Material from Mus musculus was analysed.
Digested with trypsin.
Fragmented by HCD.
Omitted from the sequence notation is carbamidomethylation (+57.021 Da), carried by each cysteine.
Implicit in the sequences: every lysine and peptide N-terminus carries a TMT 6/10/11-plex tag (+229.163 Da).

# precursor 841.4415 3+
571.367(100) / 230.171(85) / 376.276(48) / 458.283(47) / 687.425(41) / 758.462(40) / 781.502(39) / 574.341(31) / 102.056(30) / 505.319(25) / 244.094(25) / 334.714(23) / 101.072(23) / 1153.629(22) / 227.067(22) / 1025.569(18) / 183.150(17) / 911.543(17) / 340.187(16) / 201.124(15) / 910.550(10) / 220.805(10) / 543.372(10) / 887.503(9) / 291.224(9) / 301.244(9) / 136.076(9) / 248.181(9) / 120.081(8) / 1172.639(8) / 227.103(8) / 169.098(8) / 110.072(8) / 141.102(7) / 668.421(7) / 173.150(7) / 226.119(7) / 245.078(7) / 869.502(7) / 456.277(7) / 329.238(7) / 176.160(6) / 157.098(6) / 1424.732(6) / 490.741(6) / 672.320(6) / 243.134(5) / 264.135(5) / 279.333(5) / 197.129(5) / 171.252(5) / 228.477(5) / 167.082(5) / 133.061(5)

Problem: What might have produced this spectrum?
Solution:
1. VELPLEDQVGDLEALS[Phospho]EK - 99%

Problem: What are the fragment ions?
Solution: Imm-Q 101.072; Imm-E 102.056; internal VG 157.098; internal ED-H2O 227.067; intact tag 230.171; internal EL 243.134; internal DQ 244.094; internal ED 245.078; a1 301.244; b1 329.238; internal ELP 340.187; y1 376.276; b2 458.283; y2 505.319; a3 543.372; b3 571.367; y3-H3PO4 574.341; b4 668.421; y3 672.320; y4-H3PO4 687.425; y5-H3PO4 758.462; b5 781.502; y6-H3PO4 887.503; b6 910.550; b7 1025.569; b8 1153.629; y9-H3PO4 1172.639; b11 1424.732

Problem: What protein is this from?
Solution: A-kinase anchor protein 12 (Akap12, Q9WTQ5), residues 356 to 373.

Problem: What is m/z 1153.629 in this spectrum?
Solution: m/z 1153.629 is identified as b8, representing the first 8 residues (VELPLEDQ), charge 1+.

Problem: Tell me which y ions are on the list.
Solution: y1, y2 and y3.

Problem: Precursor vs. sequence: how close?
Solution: That is an error of +2.2 ppm, since the calculated m/z is 841.4396.